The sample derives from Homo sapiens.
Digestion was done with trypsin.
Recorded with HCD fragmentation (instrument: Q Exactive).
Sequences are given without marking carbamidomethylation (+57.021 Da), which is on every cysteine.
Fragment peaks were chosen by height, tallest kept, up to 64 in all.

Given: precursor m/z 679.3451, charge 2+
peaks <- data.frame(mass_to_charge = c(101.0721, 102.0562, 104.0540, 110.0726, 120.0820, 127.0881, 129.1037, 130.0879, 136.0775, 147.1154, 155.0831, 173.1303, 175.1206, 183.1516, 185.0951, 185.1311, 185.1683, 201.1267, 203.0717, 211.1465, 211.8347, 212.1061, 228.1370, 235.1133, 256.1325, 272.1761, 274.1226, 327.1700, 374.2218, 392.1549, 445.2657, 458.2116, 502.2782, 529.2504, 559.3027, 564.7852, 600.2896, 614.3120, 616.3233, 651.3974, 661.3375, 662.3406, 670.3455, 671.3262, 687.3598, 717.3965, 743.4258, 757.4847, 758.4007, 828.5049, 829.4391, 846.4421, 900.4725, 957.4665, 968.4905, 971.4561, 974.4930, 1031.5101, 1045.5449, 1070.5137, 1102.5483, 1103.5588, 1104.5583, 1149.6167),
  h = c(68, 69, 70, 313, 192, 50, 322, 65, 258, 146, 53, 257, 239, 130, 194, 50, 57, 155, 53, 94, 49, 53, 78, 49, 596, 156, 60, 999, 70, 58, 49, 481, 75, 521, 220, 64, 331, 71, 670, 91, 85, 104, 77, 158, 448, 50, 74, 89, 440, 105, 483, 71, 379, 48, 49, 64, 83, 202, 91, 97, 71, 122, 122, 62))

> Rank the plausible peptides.
[Acetyl]-AAAAMAAAAGGGAGAAR [99%]

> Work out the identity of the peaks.
- y1, 175.1206
- y4, 374.2218
- y6, 502.2782
- y7, 559.3027
- y8, 616.3233
- y9, 687.3598
- y10, 758.4007
- y11, 829.4391
- y12, 900.4725
- y13, 1031.5101
- y14, 1102.5483
- b2, 185.0951
- b3, 256.1325
- b4, 327.1700
- b5, 458.2116
- b6, 529.2504
- b7, 600.2896
- b8, 671.3262
- y16-NH3^2, 614.3120
- a3, 228.1370
- p-H2O^2, 670.3455
- AAM internal, 274.1226
- imm M, 104.0540

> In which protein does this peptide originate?
ADP-ribosylhydrolase ARH3 (ADPRS, Q9NX46), residues 2 to 18.